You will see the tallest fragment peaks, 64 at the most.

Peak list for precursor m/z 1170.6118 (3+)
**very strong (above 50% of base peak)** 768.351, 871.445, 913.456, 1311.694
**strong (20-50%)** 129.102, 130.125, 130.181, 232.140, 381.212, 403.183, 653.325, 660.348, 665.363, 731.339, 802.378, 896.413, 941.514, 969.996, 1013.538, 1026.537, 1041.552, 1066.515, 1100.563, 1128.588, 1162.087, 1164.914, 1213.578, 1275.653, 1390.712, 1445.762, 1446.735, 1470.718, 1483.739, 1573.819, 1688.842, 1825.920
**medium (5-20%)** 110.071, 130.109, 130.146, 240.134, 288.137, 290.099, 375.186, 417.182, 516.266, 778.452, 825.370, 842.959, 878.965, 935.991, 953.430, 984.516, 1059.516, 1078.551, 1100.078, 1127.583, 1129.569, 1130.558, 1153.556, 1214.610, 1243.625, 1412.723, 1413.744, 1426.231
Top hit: MGVEKDAASGLALLEKAANGGNTPSSVYLGNIYAK 0.90
PTMs: none
Elemental formula: C153H249N41O51S
Mass error: +7.5 ppm
Matched intensity: 30%
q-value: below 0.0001
From protein: Sel1 domain protein repeat-containing protein (Amuc_0225, B2UMB9)
Neutral mass: 3508.814 Da
Residues whose order the peaks leave open: M1-V3, K5-A7, S9-L11, L14-A17, A18-N22, P24-V27, G30-I32, Y33-K35
Peak identities: 129.102 y1-H2O | 288.137 b3 | 381.212 y3 | 417.182 b4 | 665.363 y6 | 731.339 b7 | 778.452 y7 | 802.378 b8 | 842.959 b17(2+) | 913.456 y18(2+) | 941.514 y8 | 1059.516 b11 | 1100.078 b23(2+) | 1130.558 b12 | 1164.914 precursor-NH3(3+) | 1243.625 b13 | 1311.694 y12 | 1412.723 y13 | 1825.920 y18
Another precursor seems to contribute: SSDIIHDGAGLFSGLPNPMTVGR, 2+, precursor 1171.09. Ions: 232.140 y2 | 290.099 b3 | 403.183 b4 | 516.266 b5 | 653.325 b6 | 660.348 y6 | 768.351 b7 | 825.370 b8 | 871.445 y8 | 896.413 b9 | 953.430 b10 | 1041.552 y10 | 1066.515 b11 | 1128.588 y11 | 1275.653 y12 | 1445.762 y14 | 1470.718 b15 | 1573.819 y16 | 1688.842 y17

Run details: Sample from Akkermansia muciniphila ATCC BAA-835. The sample: strain: MucT (ATCC BAA-835); material: cells; medium: basal medium; treatment: vehicle control; time: 21 h. For digestion, trypsin was used. Peptides were fragmented with HCD and the spectra were recorded on Orbitrap Exploris 480.